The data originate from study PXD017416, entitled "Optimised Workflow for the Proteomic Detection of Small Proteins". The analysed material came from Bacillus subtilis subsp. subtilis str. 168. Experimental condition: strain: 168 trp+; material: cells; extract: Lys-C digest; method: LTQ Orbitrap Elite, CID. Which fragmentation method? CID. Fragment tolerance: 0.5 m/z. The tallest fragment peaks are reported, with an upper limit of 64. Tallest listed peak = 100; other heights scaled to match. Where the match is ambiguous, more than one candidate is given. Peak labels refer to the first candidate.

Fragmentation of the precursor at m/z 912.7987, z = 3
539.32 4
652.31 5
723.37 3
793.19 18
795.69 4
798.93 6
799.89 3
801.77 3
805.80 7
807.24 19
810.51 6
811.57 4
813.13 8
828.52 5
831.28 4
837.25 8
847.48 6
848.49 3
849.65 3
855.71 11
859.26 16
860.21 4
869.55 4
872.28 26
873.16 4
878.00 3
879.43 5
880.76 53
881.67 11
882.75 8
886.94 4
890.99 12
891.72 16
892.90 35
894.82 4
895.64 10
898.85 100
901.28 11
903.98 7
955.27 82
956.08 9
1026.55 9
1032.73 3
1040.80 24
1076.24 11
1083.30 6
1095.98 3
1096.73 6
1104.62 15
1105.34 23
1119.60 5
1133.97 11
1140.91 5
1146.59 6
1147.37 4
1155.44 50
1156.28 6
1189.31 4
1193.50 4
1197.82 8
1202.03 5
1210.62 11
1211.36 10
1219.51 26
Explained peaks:
  879.43 y8
  1026.55 y9
  955.27 y17 2+
  1040.80 y18 2+
  1076.24 y19 2+
  1104.62 y20 2+
  1155.44 y21 2+
  1219.51 y22 2+
  813.13 y22 3+
  828.52 b7
  810.51 b7-H2O
Match: WLQTGAK(+43.01)PSDTVRNLFSSQGIMEK
ID confidence: 0.35